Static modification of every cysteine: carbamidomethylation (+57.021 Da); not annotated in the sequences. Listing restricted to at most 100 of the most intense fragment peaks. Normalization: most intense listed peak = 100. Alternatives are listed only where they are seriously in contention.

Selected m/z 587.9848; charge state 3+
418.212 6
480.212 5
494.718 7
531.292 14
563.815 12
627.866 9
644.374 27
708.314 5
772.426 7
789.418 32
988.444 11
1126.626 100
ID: AICYKPGSLQLLDQR
Estimated probability: 99%
Competing matches: none
PTMs: only the fixed ones
Calculated mass: 1760.9243 Da
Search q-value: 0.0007
Order not shown by the fragments: A1-I2, C3-Y4, P6-L9, D13-R15
Annotation: y3 = 418.212; y4 = 531.292; y10++ = 563.815; y11++ = 627.866; y5 = 644.374; y6 = 772.426; y13++ = 789.418; y10 = 1126.626

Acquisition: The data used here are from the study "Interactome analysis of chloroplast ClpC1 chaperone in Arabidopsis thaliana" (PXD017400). Taxonomy: Arabidopsis thaliana. Conditions of this sample: material: rosette leaf, StrepTactin affinity eluate. Enzyme: trypsin. The instrument used was Q Exactive.